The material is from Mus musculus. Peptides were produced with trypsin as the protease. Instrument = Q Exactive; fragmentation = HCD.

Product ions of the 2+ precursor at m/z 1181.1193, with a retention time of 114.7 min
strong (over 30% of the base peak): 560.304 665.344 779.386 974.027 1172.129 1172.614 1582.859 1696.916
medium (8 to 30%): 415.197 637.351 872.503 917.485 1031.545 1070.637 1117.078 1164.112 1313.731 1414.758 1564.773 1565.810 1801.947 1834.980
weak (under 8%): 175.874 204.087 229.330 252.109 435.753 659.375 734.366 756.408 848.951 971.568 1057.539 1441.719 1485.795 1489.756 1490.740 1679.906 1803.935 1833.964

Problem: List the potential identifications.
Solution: WIDIHNPATNEVVGRVPQSTK
Certainty: near certain, 99%

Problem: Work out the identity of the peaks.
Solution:
252.109 → int HN
415.197 → b3
560.304 → y5
637.351 → a5
659.375 → y6
665.344 → b5
779.386 → b6
848.951 → y16++
872.503 → y8
917.485 → y17++
971.568 → y9
974.027 → y18++
1031.545 → y19++
1057.539 → b19++
1070.637 → y10
1172.129 → precursor-H2O++
1172.614 → precursor-NH3++
1313.731 → y12
1414.758 → y13
1485.795 → y14
1489.756 → b13
1565.810 → y15-NH3
1582.859 → y15
1696.916 → y16
1801.947 → b16
1833.964 → y17
1834.980 → y17 13C

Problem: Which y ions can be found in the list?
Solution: y5, y6, y8, y9, y10, y12, y13, y14, y15, y16, y17, y18 and y19.

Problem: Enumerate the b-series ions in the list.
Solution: b3, b5, b6, b13, b16 and b19.